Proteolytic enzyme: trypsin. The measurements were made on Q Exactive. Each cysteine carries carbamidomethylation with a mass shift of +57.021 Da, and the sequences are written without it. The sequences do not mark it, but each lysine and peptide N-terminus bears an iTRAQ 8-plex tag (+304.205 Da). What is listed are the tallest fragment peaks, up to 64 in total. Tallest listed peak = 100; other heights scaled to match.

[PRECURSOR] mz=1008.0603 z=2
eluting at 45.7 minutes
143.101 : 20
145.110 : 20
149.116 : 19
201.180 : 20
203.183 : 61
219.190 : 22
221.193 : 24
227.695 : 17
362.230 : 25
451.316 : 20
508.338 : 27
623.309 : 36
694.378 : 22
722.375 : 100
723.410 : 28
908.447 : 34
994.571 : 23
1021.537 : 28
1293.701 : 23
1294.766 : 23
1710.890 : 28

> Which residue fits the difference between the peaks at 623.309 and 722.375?
They sit 99.066 apart, and that matches valine (V) (residue mass 99.068).

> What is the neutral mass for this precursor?
Computed: 2014.106 Da. Method: (m/z − 1.00728) × 2.

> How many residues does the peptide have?
The peptide is 14 residues long.

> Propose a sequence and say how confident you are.
GCTVWLTGLSGAGK [99%]

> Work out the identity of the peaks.
b(1)+ 362.230 | y(1)+ 451.316 | y(2)+ 508.338 | b(3)+ 623.309 | a(4)+ 694.378 | b(4)+ 722.375 | b(5)+ 908.447 | y(8)+ 994.571 | b(6)+ 1021.537

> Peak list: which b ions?
b1, b3, b4, b5 and b6.

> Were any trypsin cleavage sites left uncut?
Missed cleavages: none.